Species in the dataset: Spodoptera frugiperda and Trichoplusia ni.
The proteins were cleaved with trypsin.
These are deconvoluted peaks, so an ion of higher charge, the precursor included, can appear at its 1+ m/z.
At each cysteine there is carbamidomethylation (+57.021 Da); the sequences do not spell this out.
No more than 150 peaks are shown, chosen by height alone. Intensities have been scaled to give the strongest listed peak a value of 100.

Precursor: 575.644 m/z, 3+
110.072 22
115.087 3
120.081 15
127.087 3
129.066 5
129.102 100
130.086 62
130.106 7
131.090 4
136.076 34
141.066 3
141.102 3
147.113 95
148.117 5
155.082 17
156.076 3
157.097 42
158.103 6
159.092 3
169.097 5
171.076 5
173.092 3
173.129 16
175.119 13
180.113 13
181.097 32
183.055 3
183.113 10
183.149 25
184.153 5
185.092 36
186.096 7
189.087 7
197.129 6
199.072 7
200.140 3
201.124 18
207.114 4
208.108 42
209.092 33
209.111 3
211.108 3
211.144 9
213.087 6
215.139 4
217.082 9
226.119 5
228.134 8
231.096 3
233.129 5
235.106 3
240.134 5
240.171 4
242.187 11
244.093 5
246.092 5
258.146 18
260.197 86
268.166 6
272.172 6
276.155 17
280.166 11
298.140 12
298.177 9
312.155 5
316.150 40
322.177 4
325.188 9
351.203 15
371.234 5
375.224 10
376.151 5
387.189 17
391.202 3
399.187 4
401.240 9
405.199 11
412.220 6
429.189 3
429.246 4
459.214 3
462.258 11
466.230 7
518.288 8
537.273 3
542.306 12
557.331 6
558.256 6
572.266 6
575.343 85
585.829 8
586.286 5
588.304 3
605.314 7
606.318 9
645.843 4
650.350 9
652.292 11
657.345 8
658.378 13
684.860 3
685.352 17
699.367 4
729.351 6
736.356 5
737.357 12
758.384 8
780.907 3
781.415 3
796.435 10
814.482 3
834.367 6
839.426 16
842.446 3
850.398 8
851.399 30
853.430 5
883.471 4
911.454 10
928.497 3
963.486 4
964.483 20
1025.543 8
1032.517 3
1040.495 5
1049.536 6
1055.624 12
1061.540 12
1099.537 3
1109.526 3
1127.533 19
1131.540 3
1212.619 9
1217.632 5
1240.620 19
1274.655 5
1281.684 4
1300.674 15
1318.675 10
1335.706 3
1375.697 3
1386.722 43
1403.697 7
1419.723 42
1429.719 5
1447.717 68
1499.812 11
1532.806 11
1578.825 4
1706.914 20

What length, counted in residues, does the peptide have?
Number of residues: 15.

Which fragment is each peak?
y1-H2O 129.102; y1 147.113; y2 260.197; b13-H2O 1447.717; y1-NH3 130.086; y12 1386.722; b2-H2O 208.108; b2-NH3 209.092; y12-NH3++ 685.352; y6 658.378; y9 1055.624; int PLS-H2O 280.166; y2-H2O 242.187; y13 1499.812; b6-H2O 652.292; b12-H2O 1318.675; b8 911.454; int PLS 298.177; y11++ 650.350; y10++ 585.829; y1-H2O 13C 130.106; b9-H2O 1049.536; y1 13C 148.117; b2 226.119; b11-H2O 1217.632; y3-H2O 371.234; b14 1578.825; y11-H2O 1281.684; int PATE 399.187; b3-NH3 322.177; y1-NH3 13C 131.090; y12-H2O++ 684.860; b2-H2O 13C 209.111; b14-H2O++ 780.907; y7 814.482; b5-H2O 537.273; b14-H2O++ 13C 781.415

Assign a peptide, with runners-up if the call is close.
1. QPLSEDQLRPATELK (99%)

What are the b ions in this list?
b2, b8 and b14.

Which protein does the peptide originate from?
Ubiquitin conjugation factor E4 B (LOC118272028, A0A9R0DM84, Spodoptera frugiperda), residues 1203 to 1217 (shared; other genes: 2).